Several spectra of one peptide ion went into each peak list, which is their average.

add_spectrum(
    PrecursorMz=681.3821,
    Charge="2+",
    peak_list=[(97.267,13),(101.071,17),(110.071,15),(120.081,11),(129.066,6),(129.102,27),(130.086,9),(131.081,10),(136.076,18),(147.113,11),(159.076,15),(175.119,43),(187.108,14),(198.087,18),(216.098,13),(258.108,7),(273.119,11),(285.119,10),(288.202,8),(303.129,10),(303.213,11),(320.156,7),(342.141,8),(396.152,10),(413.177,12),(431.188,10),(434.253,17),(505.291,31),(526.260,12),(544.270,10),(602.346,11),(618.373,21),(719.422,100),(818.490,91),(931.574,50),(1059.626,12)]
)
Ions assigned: {"imm Q": 101.07, "a2": 131.08, "b2": 159.08, "y1": 175.12, "b3-H2O": 198.09, "b3": 216.10, "int(GSQ)": 273.12, "b4-H2O": 285.12, "b4": 303.13, "y2": 303.21, "b5-H2O": 413.18, "b5": 431.19, "y3": 434.25, "y4": 505.29, "b6-H2O": 526.26, "b6": 544.27, "y11^2": 602.35, "y5": 618.37, "y6": 719.42, "y7": 818.49, "y8": 931.57, "y9": 1059.63}
Interpretation: ASGSQLVTLAMKR
Match confidence: 99%
Mods: none
Molecular formula: C57H104N18O18S
Theoretical neutral mass: 1360.7497 Da
Explained intensity: 76%
From protein: Thiazole synthase (thiG, P30139)
Organism: Escherichia coli
Residues the ladder does not order: A1-S2

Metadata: Organism of origin: Escherichia coli. For these spectra the fragmentation method was HCD.